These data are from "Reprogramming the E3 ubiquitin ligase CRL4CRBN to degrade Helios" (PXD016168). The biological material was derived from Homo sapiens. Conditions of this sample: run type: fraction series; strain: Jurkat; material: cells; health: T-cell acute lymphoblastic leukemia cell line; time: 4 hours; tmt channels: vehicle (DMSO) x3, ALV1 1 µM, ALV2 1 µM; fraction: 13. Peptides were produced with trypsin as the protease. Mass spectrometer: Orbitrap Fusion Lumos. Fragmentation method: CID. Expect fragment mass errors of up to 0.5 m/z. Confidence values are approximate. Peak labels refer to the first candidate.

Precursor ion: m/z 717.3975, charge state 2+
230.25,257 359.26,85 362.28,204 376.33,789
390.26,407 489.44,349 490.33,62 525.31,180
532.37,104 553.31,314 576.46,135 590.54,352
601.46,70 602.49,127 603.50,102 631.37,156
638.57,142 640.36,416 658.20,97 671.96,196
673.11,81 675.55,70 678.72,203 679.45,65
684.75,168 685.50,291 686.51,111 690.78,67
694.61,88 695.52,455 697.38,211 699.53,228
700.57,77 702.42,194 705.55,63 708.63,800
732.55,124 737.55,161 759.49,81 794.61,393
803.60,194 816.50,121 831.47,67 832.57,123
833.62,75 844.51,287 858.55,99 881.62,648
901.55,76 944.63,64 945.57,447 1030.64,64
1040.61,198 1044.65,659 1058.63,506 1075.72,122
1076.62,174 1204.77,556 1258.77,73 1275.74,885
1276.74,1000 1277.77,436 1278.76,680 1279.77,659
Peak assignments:
376.33: y1
489.44: y2
590.54: y3
737.55: y4
794.61: y5
881.62: y6
1044.65: y7
390.26: b1
553.31: b2
640.36: b3
697.38: b4
844.51: b5
945.57: b6
1058.63: b7
359.26: y1-NH3
679.45: b4-H2O
1040.61: b7-H2O
362.28: a1
525.31: a2
816.50: a5
1030.64: a7
708.63: parent-H2O^2+
490.33: y2 iso1
Candidate: (+229.16)-C(+57.02)YSGFTLK(+229.16) [near certain, 99%]
Calculated monoisotopic mass: 1432.7790 Da
Precursor error: +1.0 ppm
Explained intensity: 46%
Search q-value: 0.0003
Protein match: Complement receptor type 2 (CR2, P20023)
Protein positions: 630-637
Stretches of unproven order: none